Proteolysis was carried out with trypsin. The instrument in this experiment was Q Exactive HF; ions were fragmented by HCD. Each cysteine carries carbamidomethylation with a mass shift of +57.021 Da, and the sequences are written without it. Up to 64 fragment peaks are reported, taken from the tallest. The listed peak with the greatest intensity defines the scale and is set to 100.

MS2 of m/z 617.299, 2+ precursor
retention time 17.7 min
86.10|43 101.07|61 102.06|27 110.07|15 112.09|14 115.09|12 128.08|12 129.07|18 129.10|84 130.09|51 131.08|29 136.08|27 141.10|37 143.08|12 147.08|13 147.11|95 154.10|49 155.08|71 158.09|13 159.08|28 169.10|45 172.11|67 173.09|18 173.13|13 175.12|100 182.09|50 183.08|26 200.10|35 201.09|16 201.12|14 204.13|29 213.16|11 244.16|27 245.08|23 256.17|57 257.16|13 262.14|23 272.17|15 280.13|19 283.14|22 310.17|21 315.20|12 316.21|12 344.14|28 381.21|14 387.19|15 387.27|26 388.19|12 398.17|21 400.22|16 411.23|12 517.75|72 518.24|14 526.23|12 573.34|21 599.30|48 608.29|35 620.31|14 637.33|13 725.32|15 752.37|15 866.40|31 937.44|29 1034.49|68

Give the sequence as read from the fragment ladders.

The precursor appears at m/z 617.299 with charge 2+; its neutral mass is 1232.583 Da.

y series | from C-terminus | start H2O + H+ (19.018):
y1 147.11: +128.09 = K
y2 310.17: +163.06 = Y
y3 381.21: +71.04 = A
y5 637.33: +256.12 = maybe Q + Q
y6 752.37: +115.04 = D
y7 866.40: +114.03 = N
y8 937.44: +71.04 = A
y9 1034.49: +97.05 = P
MH+ exceeds the last y ion by 199.10, corresponding to perhaps A + Q (order unknown)

b-ion series, N-terminus onward, starting at 1.007 (a proton):
b2 200.10: +199.09 = perhaps A + Q (order unknown)
b(n) 725.32: +525.22 = a stretch of undetermined residues

The complement of y 637.33 lies 128.05 from b 725.32: Q
The complement of y 381.21 lies 128.07 from b 725.32: Q

Reading, N- to C-terminus: <gap 199.09>PANDQQAYK (unresolved stretches are given as masses).

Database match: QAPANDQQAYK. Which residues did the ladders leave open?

199.09 Da is QA, whose residues add up to 199.096.
Total: 1232.579 Da calculated, 1232.583 Da from the precursor.

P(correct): 0.99
Fragment ions: 147.11 = y1; 129.10 = y1-18; 517.75 = y9^2; 1034.49 = y9; 172.11 = a2; 101.07 = a1; 130.09 = y1-17; 182.09 = b2-18; 200.10 = b2; 608.29 = p-18^2; 866.40 = y7; 937.44 = y8; 136.08 = imm. Y; 183.08 = b2-17; 283.14 = internal PAN; 398.17 = internal PAND; 310.17 = y2; 280.13 = b3-17; 725.32 = b7; 752.37 = y6; 381.21 = y3; 620.31 = y5-17; 637.33 = y5